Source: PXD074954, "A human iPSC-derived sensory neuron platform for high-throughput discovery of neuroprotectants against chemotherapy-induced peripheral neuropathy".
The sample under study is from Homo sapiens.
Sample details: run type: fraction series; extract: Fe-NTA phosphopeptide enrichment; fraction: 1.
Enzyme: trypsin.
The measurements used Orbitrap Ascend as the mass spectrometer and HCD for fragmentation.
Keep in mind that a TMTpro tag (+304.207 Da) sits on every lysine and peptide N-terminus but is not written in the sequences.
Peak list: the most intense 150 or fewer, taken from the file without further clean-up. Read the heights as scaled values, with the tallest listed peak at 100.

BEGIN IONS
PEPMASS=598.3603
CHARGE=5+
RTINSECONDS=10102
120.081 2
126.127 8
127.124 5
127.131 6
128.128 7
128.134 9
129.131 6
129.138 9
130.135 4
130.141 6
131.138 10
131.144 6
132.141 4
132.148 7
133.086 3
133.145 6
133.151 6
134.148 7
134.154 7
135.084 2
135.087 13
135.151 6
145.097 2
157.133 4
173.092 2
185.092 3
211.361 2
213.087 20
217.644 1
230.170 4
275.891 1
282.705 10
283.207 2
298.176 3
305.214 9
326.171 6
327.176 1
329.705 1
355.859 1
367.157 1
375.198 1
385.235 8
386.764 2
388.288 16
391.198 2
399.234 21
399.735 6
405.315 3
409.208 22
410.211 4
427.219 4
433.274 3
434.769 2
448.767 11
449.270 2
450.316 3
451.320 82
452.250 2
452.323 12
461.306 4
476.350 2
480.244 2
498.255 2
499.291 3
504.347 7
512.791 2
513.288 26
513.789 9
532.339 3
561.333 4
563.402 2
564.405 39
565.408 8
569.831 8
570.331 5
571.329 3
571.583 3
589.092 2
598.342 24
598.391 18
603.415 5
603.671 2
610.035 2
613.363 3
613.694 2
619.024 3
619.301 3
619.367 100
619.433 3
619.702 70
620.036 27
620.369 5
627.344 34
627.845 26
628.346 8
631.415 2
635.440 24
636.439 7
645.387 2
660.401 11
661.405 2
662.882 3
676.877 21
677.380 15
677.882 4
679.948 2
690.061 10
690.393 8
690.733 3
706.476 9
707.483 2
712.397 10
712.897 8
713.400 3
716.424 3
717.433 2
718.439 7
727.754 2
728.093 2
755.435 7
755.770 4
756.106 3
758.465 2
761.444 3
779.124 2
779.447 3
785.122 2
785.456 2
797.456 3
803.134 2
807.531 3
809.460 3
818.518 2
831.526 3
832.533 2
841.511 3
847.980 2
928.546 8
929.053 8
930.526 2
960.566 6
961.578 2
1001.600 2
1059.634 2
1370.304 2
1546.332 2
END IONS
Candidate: QQVHVELDVAKPDLTAALK, 99%
Modified residues: only the fixed ones; Molecular formula: C116[13C]21H230N28[15N]6O38; Theoretical neutral mass: 2986.7637 Da; Share of listed intensity explained: 79%; Bonds covered: 17 of 18; Precursor neutral mass: 2986.765 Da; Order not shown by the fragments: P12-D13
Fragment matches: 126.127 = reporter ion; 127.124 = reporter ion; 127.131 = reporter ion; 128.128 = reporter ion; 128.134 = reporter ion; 129.131 = reporter ion; 129.138 = reporter ion; 130.135 = reporter ion; 130.141 = reporter ion; 131.138 = reporter ion; 131.144 = reporter ion; 132.141 = reporter ion; 132.148 = reporter ion; 133.145 = reporter ion; 133.151 = reporter ion; 134.148 = reporter ion; 134.154 = reporter ion; 135.151 = reporter ion; 145.097 = internal TA-28; 173.092 = internal TA; 185.092 = internal PD-28; 213.087 = internal PD; 282.705 = y2(2+); 283.207 = y2(2+) M+1; 305.214 = whole tag; 326.171 = internal PDL; 327.176 = internal PDL M+1; 399.234 = b4(2+); 399.735 = b4(2+) M+1; 427.219 = internal PDLT; 433.274 = b1; 448.767 = b5(2+); 449.270 = b5(2+) M+1; 451.320 = y1; 452.323 = y1 M+1; 476.350 = internal AK-28; 498.255 = internal PDLTA; 504.347 = internal AK; 513.288 = b6(2+); 513.789 = b6(2+) M+1; 561.333 = b2; 564.405 = y2; 565.408 = y2 M+1; 569.831 = b7(2+); 570.331 = b7(2+) M+1; 603.415 = internal VAK; 619.367 = b11(3+); 619.702 = b11(3+) M+1; 620.036 = b11(3+) M+2; 620.369 = b11(3+) M+3; 627.344 = b8(2+); 627.845 = b8(2+) M+1; 628.346 = b8(2+) M+2; 635.440 = y3; 636.439 = y3 M+1; 645.387 = internal KPD; 660.401 = b3; 661.405 = b3 M+1; 676.877 = b9(2+); 677.380 = b9(2+) M+1; 677.882 = b9(2+) M+2; 690.061 = b13(3+); 690.393 = b13(3+) M+1; 690.733 = b13(3+) M+2; 706.476 = y4; 707.483 = y4 M+1; 712.397 = b10(2+); 712.897 = b10(2+) M+1; 713.400 = b10(2+) M+2; 716.424 = internal AKPD; 717.433 = internal AKPD M+1; 718.439 = internal DVAK; 727.754 = b14(3+); 728.093 = b14(3+) M+1; 761.444 = b15(3+); 779.447 = b4-18; 785.122 = b16(3+); 785.456 = b16(3+) M+1; 797.456 = b4; 807.531 = y5; 818.518 = y10(2+); 928.546 = b11(2+); 929.053 = b11(2+) M+1